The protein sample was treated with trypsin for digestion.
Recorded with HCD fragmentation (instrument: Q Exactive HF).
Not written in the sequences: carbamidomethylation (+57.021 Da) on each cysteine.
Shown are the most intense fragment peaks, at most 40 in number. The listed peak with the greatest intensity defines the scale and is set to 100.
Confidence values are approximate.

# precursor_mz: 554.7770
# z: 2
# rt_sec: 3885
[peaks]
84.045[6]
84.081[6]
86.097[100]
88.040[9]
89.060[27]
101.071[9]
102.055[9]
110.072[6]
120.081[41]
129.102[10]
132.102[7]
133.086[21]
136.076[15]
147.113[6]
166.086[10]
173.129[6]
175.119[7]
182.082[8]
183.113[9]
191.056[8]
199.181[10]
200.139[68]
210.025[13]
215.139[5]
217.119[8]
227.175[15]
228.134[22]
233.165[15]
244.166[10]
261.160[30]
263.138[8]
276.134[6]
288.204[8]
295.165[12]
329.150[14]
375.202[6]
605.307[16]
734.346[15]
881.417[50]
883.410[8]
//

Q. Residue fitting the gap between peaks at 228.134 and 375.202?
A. The distance between the peaks is 147.068, which fits the residue mass of phenylalanine (F), 147.068.

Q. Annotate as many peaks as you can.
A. y1 +R = 175.12 | y2 +L = 288.20 | y5 +GME = 605.31 | y6 +E = 734.35 | y7 +F = 881.42 | b2 +NI = 228.13 | b3 +F = 375.20 | a2 = 200.14 | int(IF-CO) = 233.17 | int(IF) = 261.16 | imm(E-H2O) = 84.05 | imm(L/I) = 86.10 | imm(E) = 102.06 | imm(F) = 120.08

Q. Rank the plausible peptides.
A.
#1 NIFEGMELR (secure)

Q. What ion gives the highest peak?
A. m/z 86.097 corresponds to imm(L/I), i.e. the immonium ion of leucine or isoleucine.

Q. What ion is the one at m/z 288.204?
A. Peak at m/z 288.204, assigned y2: the last 2 residues (LR), charge 1+.

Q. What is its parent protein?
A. Dihydropyrimidinase-related protein 3 (DPYSL3, Q14195), residues 432 to 440.

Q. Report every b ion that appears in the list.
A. b2 and b3.